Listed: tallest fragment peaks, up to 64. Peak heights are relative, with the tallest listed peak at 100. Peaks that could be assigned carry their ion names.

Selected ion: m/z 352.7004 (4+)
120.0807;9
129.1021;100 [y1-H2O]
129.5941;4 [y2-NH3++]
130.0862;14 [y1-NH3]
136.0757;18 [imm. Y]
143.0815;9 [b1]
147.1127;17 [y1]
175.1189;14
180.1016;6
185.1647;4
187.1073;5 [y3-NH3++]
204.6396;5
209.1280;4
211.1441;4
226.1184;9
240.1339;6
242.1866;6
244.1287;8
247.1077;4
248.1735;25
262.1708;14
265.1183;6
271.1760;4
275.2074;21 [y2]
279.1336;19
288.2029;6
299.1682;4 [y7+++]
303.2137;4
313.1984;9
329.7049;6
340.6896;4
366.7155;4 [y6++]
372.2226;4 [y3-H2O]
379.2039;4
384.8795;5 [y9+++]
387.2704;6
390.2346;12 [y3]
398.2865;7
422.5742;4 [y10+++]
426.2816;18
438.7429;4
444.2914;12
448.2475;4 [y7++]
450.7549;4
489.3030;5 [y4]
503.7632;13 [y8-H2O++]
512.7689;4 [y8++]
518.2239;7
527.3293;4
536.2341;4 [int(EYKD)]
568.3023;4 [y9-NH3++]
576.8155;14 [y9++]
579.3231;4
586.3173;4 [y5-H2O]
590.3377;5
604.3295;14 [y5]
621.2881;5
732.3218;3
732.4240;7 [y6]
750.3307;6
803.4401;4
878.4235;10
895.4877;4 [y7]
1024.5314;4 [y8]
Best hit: [+43.0058]-VLKEYKDVDKK
Estimated probability: 99%
Molecular formula: C63H106N16O20
Theoretical neutral mass: 1406.7769 Da
Precursor mass error: -3.1 ppm
Matched intensity: 52%
Species: Homo sapiens
Neutral mass: 1406.772 Da
Order taken from the database: none

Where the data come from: The sample is from Homo sapiens. Recorded for this sample: clinical group: histologically normal; time: adult; material: natural killer cells; extract: basic reversed-phase peptide fractionation; method: basic reversed-phase fractionation, LTQ Orbitrap Elite; fraction: 22. Digest: trypsin. The fragmentation method was HCD.